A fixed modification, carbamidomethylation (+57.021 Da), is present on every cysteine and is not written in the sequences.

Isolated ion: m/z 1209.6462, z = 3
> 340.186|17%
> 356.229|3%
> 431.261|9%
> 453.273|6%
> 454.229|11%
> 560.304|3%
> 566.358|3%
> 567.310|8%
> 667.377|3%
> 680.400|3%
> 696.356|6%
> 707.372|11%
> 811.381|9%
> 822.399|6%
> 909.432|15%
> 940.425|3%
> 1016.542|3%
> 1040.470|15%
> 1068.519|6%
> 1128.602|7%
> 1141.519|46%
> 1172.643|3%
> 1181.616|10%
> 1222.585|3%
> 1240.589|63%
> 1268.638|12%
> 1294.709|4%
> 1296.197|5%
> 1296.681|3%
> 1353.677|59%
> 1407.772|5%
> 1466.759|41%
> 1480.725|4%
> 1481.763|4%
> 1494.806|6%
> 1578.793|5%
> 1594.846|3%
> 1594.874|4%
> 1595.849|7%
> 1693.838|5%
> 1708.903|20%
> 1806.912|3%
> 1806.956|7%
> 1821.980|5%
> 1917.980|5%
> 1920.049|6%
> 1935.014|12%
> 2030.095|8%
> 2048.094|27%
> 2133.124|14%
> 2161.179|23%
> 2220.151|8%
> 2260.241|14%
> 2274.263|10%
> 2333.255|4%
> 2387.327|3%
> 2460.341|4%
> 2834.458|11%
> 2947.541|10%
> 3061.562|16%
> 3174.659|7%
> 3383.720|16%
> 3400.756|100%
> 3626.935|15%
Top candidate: LLPELNLEDEKLSPDVLNKLIVTMSDFENAVK (99%)
Modifications: none
Monoisotopic mass: 3625.9165 Da
Precursor mass error: +0.1 ppm
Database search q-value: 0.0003
Source protein: AAA family ATPase, CDC48 subfamily protein (cdc48-6, A0A060HU21)
Protein positions: 399-430
Taxon: Nitrososphaera viennensis
Stretches of unproven order: P3-E4, E8-K11, P14-V16, N29-K32
Labelled peaks: 340.186 is internal LPE | 356.229 is internal LNK | 431.261 is y4+ | 453.273 is b4+ | 454.229 is internal PELN | 560.304 is y5+ | 566.358 is b5+ | 667.377 is internal PDVLNK | 680.400 is b6+ | 696.356 is internal PELNLE | 707.372 is y6+ | 822.399 is y7+ | 909.432 is y8+ | 1040.470 is y9+ | 1141.519 is y10+ | 1222.585 is y11-H2O+ | 1240.589 is y11+ | 1353.677 is y12+ | 1407.772 is b12+ | 1466.759 is y13+ | 1494.806 is b13+ | 1594.846 is y14+ | 1708.903 is y15+ | 1821.980 is y16+ | 2133.124 is y19+ | 2161.179 is b19+ | 2220.151 is y20+ | 2274.263 is b20+ | 2333.255 is y21+ | 2387.327 is b21+ | 2834.458 is y25+ | 2947.541 is y26+ | 3061.562 is y27+ | 3174.659 is y28+ | 3383.720 is y30-NH3+ | 3400.756 is y30+ | 3626.935 is precursor+

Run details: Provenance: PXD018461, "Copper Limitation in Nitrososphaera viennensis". Source organism: Nitrososphaera viennensis EN76. Experimental condition: strain: EN76; material: cells; treatment: copper limitation (TETA chelator); time: 13 days; extract: TRIzol protein extract. The digestion used trypsin. Mass spectrometer: Q Exactive Plus. Fragment m/z values are singly charged equivalents where a charge could be assigned, and as recorded otherwise.